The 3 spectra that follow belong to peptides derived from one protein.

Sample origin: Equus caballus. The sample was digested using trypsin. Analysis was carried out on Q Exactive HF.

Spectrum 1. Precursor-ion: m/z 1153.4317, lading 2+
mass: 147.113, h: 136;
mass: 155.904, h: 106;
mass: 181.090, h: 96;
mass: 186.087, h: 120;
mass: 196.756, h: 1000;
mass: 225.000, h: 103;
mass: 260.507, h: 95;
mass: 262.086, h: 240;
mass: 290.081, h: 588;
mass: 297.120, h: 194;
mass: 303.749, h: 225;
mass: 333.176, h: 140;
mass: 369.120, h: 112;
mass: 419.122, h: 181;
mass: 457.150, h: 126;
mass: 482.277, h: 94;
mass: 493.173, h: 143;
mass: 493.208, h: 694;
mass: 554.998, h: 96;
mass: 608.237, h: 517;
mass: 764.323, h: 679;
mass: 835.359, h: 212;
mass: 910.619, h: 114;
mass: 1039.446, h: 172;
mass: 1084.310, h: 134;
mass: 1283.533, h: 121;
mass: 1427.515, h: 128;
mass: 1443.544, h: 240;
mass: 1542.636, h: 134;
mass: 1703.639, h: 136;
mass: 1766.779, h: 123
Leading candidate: C[Carbamidomethyl]EEGQC[Carbamidomethyl]VC[Carbamidomethyl]DEGFAGVDC[Carbamidomethyl]GEK
Estimated confidence: near certain
Fragment annotation: 147.113 is y1; 186.087 is int(GQ); 262.086 is a2; 290.081 is b2; 333.176 is y3; 419.122 is b3; 493.208 is y4; 608.237 is y5; 764.323 is y7; 835.359 is y8; 1039.446 is y10; 1283.533 is y12; 1443.544 is y13; 1542.636 is y14

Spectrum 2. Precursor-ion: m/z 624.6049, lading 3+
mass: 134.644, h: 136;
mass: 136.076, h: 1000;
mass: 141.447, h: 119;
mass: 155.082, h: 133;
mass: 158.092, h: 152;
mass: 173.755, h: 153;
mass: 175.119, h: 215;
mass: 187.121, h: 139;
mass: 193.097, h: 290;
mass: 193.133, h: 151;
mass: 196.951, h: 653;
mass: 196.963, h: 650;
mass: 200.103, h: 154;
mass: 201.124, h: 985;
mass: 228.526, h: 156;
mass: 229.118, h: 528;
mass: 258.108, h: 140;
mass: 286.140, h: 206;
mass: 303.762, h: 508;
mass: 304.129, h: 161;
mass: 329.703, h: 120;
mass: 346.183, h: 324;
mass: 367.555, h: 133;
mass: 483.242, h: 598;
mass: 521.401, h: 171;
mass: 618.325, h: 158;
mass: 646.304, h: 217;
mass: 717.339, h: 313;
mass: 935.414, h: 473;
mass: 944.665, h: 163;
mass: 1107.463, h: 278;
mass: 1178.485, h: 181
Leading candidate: VEGYSGTAGDSMAYHNGR
Estimated confidence: near certain
Fragment annotation: 136.076 is imm Y; 158.092 is y1-NH3; 175.119 is y1; 201.124 is a2; 229.118 is b2; 286.140 is b3; 346.183 is y3; 483.242 is y4; 646.304 is y5; 717.339 is y6; 935.414 is y8; 1107.463 is y10

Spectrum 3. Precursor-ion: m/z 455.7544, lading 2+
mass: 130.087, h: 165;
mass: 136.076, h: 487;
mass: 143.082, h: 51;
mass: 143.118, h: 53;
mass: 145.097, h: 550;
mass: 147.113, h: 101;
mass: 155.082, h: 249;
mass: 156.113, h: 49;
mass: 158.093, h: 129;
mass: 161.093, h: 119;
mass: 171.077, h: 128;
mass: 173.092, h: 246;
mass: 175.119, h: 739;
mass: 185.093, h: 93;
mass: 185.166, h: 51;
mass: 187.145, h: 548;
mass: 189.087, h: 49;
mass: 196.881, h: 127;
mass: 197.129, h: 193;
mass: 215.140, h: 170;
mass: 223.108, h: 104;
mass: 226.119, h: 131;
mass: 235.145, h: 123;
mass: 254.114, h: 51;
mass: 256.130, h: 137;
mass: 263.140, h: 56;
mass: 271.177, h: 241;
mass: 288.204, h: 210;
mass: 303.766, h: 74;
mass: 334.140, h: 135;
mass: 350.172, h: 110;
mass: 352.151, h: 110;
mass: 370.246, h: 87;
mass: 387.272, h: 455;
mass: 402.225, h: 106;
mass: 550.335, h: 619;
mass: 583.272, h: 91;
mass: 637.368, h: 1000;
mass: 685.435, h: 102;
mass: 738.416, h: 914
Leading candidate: ATTSYVLR
Estimated confidence: near certain
Fragment annotation: 136.076 is imm Y; 145.097 is a2; 155.082 is b2-H2O; 158.093 is y1-NH3; 161.093 is int(TS-CO); 171.077 is int(TS-H2O); 173.092 is b2; 175.119 is y1; 189.087 is int(TS); 235.145 is int(YV-CO); 256.130 is b3-H2O; 263.140 is int(YV); 271.177 is y2-NH3; 288.204 is y2; 334.140 is int(TSY-H2O); 350.172 is int(SYV); 352.151 is int(TSY); 370.246 is y3-NH3; 387.272 is y3; 550.335 is y4; 637.368 is y5; 738.416 is y6

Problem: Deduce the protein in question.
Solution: Tenascin (TNC, A0A3Q2HD92).